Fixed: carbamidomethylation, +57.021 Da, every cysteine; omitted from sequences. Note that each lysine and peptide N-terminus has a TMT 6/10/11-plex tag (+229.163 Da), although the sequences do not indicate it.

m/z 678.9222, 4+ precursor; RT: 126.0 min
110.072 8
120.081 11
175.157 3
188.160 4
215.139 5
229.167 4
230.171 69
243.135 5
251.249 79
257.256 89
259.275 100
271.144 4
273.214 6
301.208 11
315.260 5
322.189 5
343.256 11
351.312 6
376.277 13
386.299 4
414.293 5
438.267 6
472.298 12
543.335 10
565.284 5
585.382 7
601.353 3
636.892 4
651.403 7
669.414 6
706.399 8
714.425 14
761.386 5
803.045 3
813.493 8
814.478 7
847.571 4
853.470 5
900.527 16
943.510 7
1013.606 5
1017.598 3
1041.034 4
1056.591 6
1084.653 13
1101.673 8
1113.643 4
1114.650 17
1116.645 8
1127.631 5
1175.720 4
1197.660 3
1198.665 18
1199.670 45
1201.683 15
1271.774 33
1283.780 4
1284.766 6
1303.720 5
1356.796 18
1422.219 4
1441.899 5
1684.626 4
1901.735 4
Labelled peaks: 376.28 y1 +K; 847.57 y3 +NK; 1271.77 y7; 343.26 b1 +L; 472.30 b2 +E; 585.38 b3 +I; 714.43 b4 +E; 813.49 b5 +V; 900.53 b6 +S; 1013.61 b7 +L; 1084.65 b8 +A; 1441.90 b9 +K; 315.26 a1; 230.17 tag ion
Match: LEIEVSLAKPPTENKK
ID confidence: 99%
PTMs: only the fixed ones; Calculated mass: 2711.6608 Da; Protein: Heterogeneous nuclear ribonucleoprotein R (MGAL_10B033442, A0A8B6EPK5); Species: Mytilus galloprovincialis

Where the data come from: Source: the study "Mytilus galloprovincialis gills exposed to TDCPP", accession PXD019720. The sample comes from Mytilus galloprovincialis. The digestion used trypsin. Instrument of acquisition: LTQ Orbitrap Elite.